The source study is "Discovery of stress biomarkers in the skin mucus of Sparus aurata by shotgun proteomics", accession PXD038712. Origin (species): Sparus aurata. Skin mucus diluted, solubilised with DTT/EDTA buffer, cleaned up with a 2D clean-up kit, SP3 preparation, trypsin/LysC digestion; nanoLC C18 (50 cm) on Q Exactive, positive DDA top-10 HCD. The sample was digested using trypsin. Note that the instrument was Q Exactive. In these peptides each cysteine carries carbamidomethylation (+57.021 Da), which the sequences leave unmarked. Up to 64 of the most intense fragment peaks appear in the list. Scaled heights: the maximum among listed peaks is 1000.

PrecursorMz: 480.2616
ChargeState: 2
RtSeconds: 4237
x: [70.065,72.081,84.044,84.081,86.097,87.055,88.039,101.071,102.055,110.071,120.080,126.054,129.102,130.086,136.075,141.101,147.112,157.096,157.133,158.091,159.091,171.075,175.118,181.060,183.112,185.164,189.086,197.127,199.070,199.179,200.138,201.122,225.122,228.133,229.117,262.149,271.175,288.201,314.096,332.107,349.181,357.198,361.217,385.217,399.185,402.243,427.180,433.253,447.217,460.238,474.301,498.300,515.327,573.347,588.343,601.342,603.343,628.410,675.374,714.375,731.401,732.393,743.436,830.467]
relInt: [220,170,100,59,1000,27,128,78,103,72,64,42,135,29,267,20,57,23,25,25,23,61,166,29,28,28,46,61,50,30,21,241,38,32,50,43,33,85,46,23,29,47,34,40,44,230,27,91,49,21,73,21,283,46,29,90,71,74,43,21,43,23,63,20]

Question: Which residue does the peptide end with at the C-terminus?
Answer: Arginine [R].

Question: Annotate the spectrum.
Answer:
- 175.12: y1 +R
- 288.20: y2 +L
- 402.24: y3 +N
- 515.33: y4 +L
- 628.41: y5 +L
- 743.44: y6 +D
- 830.47: y7 +S
- 332.11: b3 +ESD
- 158.09: y1-17
- 271.18: y2-17
- 385.22: y3-17
- 498.30: y4-17
- 199.07: b2-18
- 314.10: b3-18
- 427.18: b4-18
- 102.06: a1
- 189.09: a2
- 200.14: int(LN-28)
- 201.12: int(DL-28)
- 228.13: int(LN)
- 229.12: int(DL)
- 84.04: imm(E-18)
- 86.10: imm(L/I)
- 87.06: imm(N)
- 88.04: imm(D)

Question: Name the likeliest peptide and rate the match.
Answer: ESDLLNLR
Confidence: near certain

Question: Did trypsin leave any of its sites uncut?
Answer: No site was missed.